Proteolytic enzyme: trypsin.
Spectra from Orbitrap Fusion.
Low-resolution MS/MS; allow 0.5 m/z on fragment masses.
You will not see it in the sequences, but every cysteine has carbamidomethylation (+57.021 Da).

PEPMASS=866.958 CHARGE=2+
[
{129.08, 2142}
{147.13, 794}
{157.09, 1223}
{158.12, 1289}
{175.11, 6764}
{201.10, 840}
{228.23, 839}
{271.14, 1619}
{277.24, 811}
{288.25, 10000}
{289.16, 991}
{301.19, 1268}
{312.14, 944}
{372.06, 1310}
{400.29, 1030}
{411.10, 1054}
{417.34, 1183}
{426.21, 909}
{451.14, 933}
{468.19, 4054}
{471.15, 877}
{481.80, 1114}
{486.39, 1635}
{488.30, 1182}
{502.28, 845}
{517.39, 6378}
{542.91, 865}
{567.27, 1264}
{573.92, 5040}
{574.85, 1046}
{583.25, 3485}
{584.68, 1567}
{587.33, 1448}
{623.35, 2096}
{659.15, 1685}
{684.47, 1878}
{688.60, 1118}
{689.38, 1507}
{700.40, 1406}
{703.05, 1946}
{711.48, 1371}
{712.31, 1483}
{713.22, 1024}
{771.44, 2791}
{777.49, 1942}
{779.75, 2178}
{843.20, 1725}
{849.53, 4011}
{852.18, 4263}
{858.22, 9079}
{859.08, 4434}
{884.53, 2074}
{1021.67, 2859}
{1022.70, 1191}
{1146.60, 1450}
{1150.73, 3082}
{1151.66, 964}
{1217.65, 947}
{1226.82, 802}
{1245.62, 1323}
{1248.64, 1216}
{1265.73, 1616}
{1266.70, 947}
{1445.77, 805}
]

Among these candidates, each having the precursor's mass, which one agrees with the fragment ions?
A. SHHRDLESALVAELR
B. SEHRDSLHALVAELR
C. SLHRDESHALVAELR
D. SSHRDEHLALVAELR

D.

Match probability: 0.99
Peaks accounted for: a2 at 147.13 | b2-H2O at 157.09 | y1-NH3 or b2-NH3 at 158.12 | y1 or b2 at 175.11 | y2-NH3 at 271.14 | y2 at 288.25 | b3 at 312.14 | y3-NH3 at 400.29 | y3 at 417.34 | b4 at 468.19 | b8++ at 481.80 | y4 at 488.30 | b9++ at 517.39 | b10++ at 573.92 | b5 at 583.25 | y5 at 587.33 | b11++ at 623.35 | y6 at 700.40 | y12++ at 711.48 | b6 at 712.31 | y7 at 771.44 | b7 at 849.53 | prec-H2O++ at 858.22 | y8 at 884.53 | y9 at 1021.67 | y9 13C at 1022.70 | b10 at 1146.60 | y10 at 1150.73 | y10 13C at 1151.66 | a11 at 1217.65 | b11 at 1245.62 | y11 at 1265.73 | y11 13C at 1266.70 | b13 at 1445.77